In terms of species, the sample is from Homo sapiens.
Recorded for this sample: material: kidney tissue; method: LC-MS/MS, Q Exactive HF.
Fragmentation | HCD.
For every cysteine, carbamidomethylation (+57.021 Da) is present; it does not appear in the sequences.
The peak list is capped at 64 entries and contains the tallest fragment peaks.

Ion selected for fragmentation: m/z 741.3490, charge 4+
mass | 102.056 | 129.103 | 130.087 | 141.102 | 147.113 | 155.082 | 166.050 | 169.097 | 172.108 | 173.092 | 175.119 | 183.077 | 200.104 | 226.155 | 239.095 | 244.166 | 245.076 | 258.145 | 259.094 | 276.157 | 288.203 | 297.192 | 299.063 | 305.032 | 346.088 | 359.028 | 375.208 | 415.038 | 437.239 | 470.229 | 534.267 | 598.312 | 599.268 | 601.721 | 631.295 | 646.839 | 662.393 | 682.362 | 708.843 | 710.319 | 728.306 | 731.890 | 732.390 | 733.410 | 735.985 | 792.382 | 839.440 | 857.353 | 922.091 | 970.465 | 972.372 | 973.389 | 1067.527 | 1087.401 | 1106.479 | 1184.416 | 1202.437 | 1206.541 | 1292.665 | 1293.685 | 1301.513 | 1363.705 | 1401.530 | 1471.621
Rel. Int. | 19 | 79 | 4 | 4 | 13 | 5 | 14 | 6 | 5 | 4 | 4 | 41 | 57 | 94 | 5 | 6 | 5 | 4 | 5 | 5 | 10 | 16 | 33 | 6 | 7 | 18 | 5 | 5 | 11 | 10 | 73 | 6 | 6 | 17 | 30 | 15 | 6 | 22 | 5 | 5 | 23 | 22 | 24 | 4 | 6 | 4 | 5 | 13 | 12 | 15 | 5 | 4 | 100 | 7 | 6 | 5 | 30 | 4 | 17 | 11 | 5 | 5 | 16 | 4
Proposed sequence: AQPKEDEEEDDDVVAPKPPIEPEEEK
Est. probability: 90%
Molecular formula: C126H196N30O52 | Explained intensity: 73% | Source protein: Cytoplasmic dynein 1 intermediate chain 2 (DYNC1I2, Q13409) | Species: Homo sapiens
Fragment annotation:
ion	m/z
immonium E	102.056
y(1)-H2O	129.103
y(1)-NH3	130.087
internal AP-CO	141.102
y(1)	147.113
internal AP	169.097
a(2)	172.108
b(2)-NH3	183.077
b(2)	200.104
internal PK	226.155
internal ED	245.076
y(2)-H2O	258.145
internal EE	259.094
y(2)	276.157
internal APK	297.192
internal DDD	346.088
internal PPIE	437.239
y(9)(2+)	534.267
y(10)(2+)	598.312
internal PKEDE	599.268
y(5)	631.295
y(11)(2+)	646.839
y(12)(2+)	682.362
internal PKEDEE	728.306
y(13)(2+)	731.890
y(13)(2+)+i	732.390
y(8)	970.465
y(9)	1067.527
b(22)-NH3(2+)	1206.541
y(11)	1292.665
y(12)	1363.705
b(12)	1401.530